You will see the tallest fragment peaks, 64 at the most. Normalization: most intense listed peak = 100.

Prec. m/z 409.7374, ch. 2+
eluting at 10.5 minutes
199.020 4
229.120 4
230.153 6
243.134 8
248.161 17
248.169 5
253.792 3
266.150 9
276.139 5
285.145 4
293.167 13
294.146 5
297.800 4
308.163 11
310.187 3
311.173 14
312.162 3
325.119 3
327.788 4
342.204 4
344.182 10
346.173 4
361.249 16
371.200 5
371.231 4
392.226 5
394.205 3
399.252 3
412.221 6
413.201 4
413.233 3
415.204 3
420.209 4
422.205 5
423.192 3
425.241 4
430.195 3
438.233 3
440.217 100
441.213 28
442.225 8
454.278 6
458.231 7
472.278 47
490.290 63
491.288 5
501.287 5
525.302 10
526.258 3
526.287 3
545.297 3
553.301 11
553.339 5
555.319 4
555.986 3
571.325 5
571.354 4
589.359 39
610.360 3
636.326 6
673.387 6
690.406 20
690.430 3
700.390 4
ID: QTVEITK, 0.99
Modified residues: none
Elemental formula: C35H63N9O13
Theoretical neutral mass: 817.4545 Da
Cleavages seen: 5 of 6
Organism: Homo sapiens
Residues the ladder does not order: T6-K7
Annotated peaks:
199.020 4 unassigned
229.120 4 int. VE
230.153 6 y2-H2O
243.134 8 int. EI
248.161 17 y2
248.169 5 unassigned
253.792 3 unassigned
266.150 9 unassigned
276.139 5 unassigned
285.145 4 unassigned
293.167 13 unassigned
294.146 5 unassigned
297.800 4 unassigned
308.163 11 unassigned
310.187 3 unassigned
311.173 14 b3-H2O
312.162 3 b3-NH3
325.119 3 unassigned
327.788 4 unassigned
342.204 4 int. VEI
344.182 10 int. EIT
346.173 4 unassigned
361.249 16 y3
371.200 5 unassigned
371.231 4 unassigned
392.226 5 unassigned
394.205 3 unassigned
399.252 3 unassigned
412.221 6 unassigned
413.201 4 unassigned
413.233 3 unassigned
415.204 3 unassigned
420.209 4 unassigned
422.205 5 unassigned
423.192 3 unassigned
425.241 4 unassigned
430.195 3 unassigned
438.233 3 unassigned
440.217 100 b4-H2O
441.213 28 unassigned
442.225 8 unassigned
454.278 6 unassigned
458.231 7 b4
472.278 47 y4-H2O
490.290 63 y4
491.288 5 unassigned
501.287 5 unassigned
525.302 10 unassigned
526.258 3 unassigned
526.287 3 unassigned
545.297 3 unassigned
553.301 11 b5-H2O
553.339 5 unassigned
555.319 4 unassigned
555.986 3 unassigned
571.325 5 unassigned
571.354 4 y5-H2O
589.359 39 y5
610.360 3 unassigned
636.326 6 unassigned
673.387 6 y6-NH3
690.406 20 y6
690.430 3 unassigned
700.390 4 unassigned

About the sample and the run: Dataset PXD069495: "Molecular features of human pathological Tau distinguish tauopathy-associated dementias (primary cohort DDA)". The specimen is from Homo sapiens. Experimental condition: material: cerebral cortex; clinical group: Alzheimer disease; extract: sarkosyl-insoluble fraction. Digestion enzyme: trypsin. Instrument = timsTOF Pro.